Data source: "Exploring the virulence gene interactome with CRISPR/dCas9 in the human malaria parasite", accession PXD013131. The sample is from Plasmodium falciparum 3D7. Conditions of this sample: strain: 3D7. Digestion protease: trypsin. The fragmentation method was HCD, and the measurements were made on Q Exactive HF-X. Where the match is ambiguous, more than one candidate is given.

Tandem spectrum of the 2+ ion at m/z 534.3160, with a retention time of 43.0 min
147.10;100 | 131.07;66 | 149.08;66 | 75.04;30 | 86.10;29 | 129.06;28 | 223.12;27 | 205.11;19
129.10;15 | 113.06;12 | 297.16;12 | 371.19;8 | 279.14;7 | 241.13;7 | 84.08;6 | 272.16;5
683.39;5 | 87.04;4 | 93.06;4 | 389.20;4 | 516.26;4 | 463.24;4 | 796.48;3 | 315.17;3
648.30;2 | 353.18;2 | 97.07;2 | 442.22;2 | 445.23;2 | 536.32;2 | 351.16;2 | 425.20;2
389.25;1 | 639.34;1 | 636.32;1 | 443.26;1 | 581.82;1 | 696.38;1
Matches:
- SALIFFNKK | 90%
PTMs: none
Molecular formula: C52H82N12O12
Backbone bonds with an ion: 4 of 8
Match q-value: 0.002
Protein match: Serine hydroxymethyltransferase (SHMT, Q8I566)
Ions assigned:
84.08: immonium K-NH3
86.10: immonium L/I
129.10: y1-H2O
272.16: b3
389.25: y3
536.32: y4
683.39: y5
796.48: y6